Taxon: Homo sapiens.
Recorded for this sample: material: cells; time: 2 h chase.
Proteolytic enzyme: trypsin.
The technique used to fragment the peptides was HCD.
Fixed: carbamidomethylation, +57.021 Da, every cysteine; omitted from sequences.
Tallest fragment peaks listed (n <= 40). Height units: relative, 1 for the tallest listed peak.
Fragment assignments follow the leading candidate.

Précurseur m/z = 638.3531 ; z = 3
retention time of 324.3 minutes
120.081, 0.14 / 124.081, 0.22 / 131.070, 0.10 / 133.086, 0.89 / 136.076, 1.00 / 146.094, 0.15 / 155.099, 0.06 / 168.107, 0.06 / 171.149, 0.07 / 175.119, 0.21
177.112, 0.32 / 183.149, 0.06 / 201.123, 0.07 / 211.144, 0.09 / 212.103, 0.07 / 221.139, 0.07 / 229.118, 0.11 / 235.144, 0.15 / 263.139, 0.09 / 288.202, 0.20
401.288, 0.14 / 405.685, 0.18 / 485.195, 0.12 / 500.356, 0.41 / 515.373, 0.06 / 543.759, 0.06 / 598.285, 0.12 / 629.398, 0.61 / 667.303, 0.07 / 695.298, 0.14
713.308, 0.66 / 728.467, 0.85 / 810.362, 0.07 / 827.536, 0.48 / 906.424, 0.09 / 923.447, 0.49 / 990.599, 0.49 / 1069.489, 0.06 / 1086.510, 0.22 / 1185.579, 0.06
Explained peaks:
- y1 +R, 175.119
- y2 +L, 288.202
- y3 +L, 401.288
- y4 +V, 500.356
- y5 +E, 629.398
- y6 +V, 728.467
- y7 +V, 827.536
- y8 +Y, 990.599
- b2 +PN, 212.103
- b5 +SGE, 485.195
- b6 +L, 598.285
- b7 +D, 713.308
- b8 +P, 810.362
- b9 +L, 923.447
- b10 +Y, 1086.510
- b11 +V, 1185.579
- b7-H2O, 695.298
- b9-NH3, 906.424
- b10-NH3, 1069.489
- int. PL-CO, 183.149
- int. LD-CO, 201.123
- int. PL, 211.144
- int. LD, 229.118
- int. YV-CO, 235.144
- int. YV, 263.139
- Y immonium, 136.076
Likeliest peptide: PNSGELDPLYVVEVLLR (0.99)
PTMs: none | Formula: C87H141N21O27 | Calculated mass: 1912.0306 Da | Precursor mass error: +3.6 ppm | Bond coverage: 13 of 16 | Source protein: Exosome RNA helicase MTR4 (MTREX, P42285) | Protein positions: 685-701 | Neutral mass: 1912.037 Da | Stretches of unproven order: P1-N2, S3-E5